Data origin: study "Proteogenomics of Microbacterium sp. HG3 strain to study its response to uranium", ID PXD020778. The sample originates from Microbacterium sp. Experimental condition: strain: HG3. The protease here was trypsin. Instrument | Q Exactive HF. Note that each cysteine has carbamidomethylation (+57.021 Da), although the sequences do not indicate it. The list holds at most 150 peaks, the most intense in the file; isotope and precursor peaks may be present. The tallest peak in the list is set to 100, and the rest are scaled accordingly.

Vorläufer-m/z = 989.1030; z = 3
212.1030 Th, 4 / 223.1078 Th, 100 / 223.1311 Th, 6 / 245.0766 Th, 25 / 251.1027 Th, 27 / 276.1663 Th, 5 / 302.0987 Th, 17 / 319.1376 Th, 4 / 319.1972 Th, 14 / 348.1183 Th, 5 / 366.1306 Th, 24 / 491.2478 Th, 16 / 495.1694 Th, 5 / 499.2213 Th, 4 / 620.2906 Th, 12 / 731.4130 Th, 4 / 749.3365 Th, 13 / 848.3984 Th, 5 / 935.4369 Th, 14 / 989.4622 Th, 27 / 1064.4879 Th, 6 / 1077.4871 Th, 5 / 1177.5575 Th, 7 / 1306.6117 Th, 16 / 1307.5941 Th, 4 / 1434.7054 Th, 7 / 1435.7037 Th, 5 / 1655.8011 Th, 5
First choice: SYDEGFNPNATDGYKEIESVEQ[Deamidated]GDTAK (firm)
Elemental formula: C126H185N31O52
Error: +2.9 ppm
Share of listed intensity explained: 83%
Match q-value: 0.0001
What each peak is:
- int NP, 212.1030
- a(2)+, 223.1078
- int DE, 245.0766
- b(2)+, 251.1027
- int DEG, 302.0987
- y(3)+, 319.1972
- b(3)-H2O+, 348.1183
- b(3)+, 366.1306
- y(5)+, 491.2478
- b(4)+, 495.1694
- y(6)+, 620.2906
- y(7)+, 749.3365
- y(8)+, 848.3984
- y(9)+, 935.4369
- y(10)+, 1064.4879
- y(11)+, 1177.5575
- y(12)+, 1306.6117
- y(13)+, 1434.7054
- y(13)+ M+1, 1435.7037